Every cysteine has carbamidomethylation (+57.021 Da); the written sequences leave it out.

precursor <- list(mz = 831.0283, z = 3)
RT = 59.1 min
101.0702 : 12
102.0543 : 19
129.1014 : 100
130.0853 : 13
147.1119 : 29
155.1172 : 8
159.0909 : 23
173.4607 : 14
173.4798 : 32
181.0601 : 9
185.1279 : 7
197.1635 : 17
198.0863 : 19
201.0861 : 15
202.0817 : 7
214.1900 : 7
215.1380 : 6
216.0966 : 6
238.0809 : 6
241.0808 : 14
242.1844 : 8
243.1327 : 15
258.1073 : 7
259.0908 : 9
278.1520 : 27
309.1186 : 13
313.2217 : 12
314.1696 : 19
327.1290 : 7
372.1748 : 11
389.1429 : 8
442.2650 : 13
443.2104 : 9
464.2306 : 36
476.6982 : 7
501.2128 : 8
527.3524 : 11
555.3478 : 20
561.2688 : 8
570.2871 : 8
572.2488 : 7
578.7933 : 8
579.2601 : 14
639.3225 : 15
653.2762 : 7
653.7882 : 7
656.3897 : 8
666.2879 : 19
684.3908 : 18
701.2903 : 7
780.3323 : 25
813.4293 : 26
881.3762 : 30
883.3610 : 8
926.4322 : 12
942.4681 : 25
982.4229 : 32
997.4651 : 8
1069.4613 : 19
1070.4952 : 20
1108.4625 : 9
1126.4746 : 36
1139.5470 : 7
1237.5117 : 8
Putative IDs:
1. KIAELEEEQS(ph)QGSTTNSDWMK (almost certain, 99%)
Molecular formula: C100H160N27O43PS | Monoisotopic mass: 2490.0622 Da | Bond coverage: 18 of 20 | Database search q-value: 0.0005 | From protein: Microtubule-associated protein 1B (MAP1B, P46821) | Location: 327-347 | Protein's organism: Homo sapiens | Observed mass: 2490.063 Da
Fragment annotation:
  129.1014 y1-18
  1126.4746 y10
  464.2306 y3
  982.4229 y8
  881.3762 y7
  147.1119 y1
  278.1520 y2
  813.4293 b7
  942.4681 b8
  780.3323 y6
  159.0909 immonium W
  555.3478 b5
  666.2879 y5
  198.0863 TN-18 internal
  314.1696 IAE internal
  1069.4613 y9
  102.0543 immonium E
  684.3908 b6
  201.0861 AE internal
  243.1327 EL internal
  241.0808 EE-18 internal
  579.2601 y4
  442.2650 b4
  130.0853 y1-17
  101.0702 immonium Q
  313.2217 b3
  527.3524 a5
  372.1748 ELE internal
  443.2104 AELE internal
  259.0908 EE internal
  1108.4625 y10-18
  1237.5117 b10
  242.1844 b2
  570.2871 b10-98^2
  501.2128 ELEE internal
  656.3897 a6
  389.1429 SDW internal
  185.1279 IA internal
  258.1073 EQ internal
  1139.5470 b10-98
  214.1900 a2
  202.0817 NS internal
  216.0966 TN internal
  215.1380 EL-28 internal

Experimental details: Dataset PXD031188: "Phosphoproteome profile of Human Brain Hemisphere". Derived from Homo sapiens. Sample details: material: brain, frontal cortex; hemisphere: left; extract: TiO2 phosphopeptide enrichment. The digest was prepared with trypsin. These are HCD spectra acquired on Orbitrap Fusion.